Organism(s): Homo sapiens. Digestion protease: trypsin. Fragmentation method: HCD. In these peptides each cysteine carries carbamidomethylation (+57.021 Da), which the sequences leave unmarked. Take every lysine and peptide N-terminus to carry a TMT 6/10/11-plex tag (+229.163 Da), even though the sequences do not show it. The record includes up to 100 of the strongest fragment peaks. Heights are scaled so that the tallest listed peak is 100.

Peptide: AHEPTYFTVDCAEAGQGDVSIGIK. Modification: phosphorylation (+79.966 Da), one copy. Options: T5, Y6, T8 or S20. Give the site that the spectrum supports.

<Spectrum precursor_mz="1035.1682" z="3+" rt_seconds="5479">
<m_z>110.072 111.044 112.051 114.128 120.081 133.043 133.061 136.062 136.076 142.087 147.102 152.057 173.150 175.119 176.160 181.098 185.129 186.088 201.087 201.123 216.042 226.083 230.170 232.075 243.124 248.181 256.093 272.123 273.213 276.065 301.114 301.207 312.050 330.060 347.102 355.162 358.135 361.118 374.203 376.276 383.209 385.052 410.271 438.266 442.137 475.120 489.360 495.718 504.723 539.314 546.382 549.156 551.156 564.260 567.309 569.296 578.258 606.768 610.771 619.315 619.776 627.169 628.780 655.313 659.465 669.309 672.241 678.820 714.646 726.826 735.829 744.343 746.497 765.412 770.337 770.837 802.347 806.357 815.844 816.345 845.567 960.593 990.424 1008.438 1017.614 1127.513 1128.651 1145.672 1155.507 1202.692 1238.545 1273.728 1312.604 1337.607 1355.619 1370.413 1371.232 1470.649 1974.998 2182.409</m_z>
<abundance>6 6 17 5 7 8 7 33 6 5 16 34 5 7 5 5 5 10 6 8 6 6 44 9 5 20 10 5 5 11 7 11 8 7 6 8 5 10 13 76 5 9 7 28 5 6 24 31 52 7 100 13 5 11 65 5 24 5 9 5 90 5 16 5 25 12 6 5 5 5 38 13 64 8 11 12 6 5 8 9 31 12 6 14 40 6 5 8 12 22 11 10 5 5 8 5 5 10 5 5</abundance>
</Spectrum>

What is seen for b5^2 at 383.209 and b5 at 765.412 fits Y6 and does not fit T5. Take b6^2 at 504.723, b7^2 at 578.258 and b6 at 1008.438: this evidence fits Y6 and not T8. b6^2 at 504.723, y5 at 746.497 and y8 at 1017.614 will fit Y6 but will not fit S20. With the modification at Y6, the peptide reads AHEPTY(+79.97)FTVDCAEAGQGDVSIGIK.

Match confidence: very high, 99%
Explained peaks: 110.072 -> H immonium | 120.081 -> F immonium | 133.043 -> C(cam) immonium | 136.076 -> Y immonium | 186.088 -> internal GQ | 201.087 -> internal AE | 201.123 -> internal TV | 216.042 -> Y(ph) immonium | 230.170 -> whole tag | 232.075 -> internal CA | 272.123 -> internal AEA | 273.213 -> a1 | 276.065 -> internal DC | 301.114 -> internal QGD | 301.207 -> b1 | 347.102 -> internal DCA | 358.135 -> internal GQGD | 361.118 -> internal CAE | 374.203 -> b5-H2O^2 | 376.276 -> y1 | 383.209 -> b5^2 | 410.271 -> a2 | 438.266 -> b2 | 442.137 -> internal PTY(+79.97) | 489.360 -> y2 | 495.718 -> b6-H2O^2 | 504.723 -> b6^2 | 539.314 -> a3 | 546.382 -> y3 | 567.309 -> b3 | 578.258 -> b7^2 | 619.776 -> b8-H2O^2 | 628.780 -> b8^2 | 659.465 -> y4 | 669.309 -> b9-H2O^2 | 726.826 -> b10-H2O^2 | 735.829 -> b10^2 | 746.497 -> y5 | 765.412 -> b5 | 815.844 -> b11^2 | 816.345 -> b11^2 isotope | 845.567 -> y6 | 960.593 -> y7 | 990.424 -> b6-H2O | 1008.438 -> b6 | 1017.614 -> y8 | 1127.513 -> a7 | 1128.651 -> y9-NH3 | 1145.672 -> y9 | 1155.507 -> b7 | 1202.692 -> y10 | 1238.545 -> b8-H2O | 1273.728 -> y11 | 1337.607 -> b9-H2O | 1355.619 -> b9 | 1470.649 -> b10